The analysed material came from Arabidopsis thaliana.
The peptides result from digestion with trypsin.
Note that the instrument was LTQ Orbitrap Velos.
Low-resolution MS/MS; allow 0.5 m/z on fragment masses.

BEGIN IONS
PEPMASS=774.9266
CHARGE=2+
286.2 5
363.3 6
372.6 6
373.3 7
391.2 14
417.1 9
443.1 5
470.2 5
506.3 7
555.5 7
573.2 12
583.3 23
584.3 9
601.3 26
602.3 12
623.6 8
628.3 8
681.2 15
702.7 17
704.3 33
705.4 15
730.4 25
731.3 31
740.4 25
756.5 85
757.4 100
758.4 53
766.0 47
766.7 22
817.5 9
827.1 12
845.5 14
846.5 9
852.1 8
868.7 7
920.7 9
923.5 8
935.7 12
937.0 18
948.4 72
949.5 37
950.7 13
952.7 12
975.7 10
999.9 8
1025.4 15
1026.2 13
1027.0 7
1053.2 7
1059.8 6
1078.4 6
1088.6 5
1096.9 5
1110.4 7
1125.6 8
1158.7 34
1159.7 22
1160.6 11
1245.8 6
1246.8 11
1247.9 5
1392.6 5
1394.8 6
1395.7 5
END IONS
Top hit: K[Formyl]FSPIPFPPLSYK 25%; [Formyl]-KFSPIPFPPLSYK 10%
The site of the modification is ambiguous.
Ion assignments, taking the likeliest candidate:
b2-H2O	286.2
a3	363.3
b3-H2O	373.3
b3	391.2
b4-H2O	470.2
b5-H2O	583.3
b5	601.3
b5+i	602.3
y11(2+)	623.6
y6	704.3
y6+i	705.4
prec-H2O(2+)	766.0
b7	845.5
b7+i	846.5
y8	948.4
y8+i	949.5
y10	1158.7
y10+i	1159.7
y11	1245.8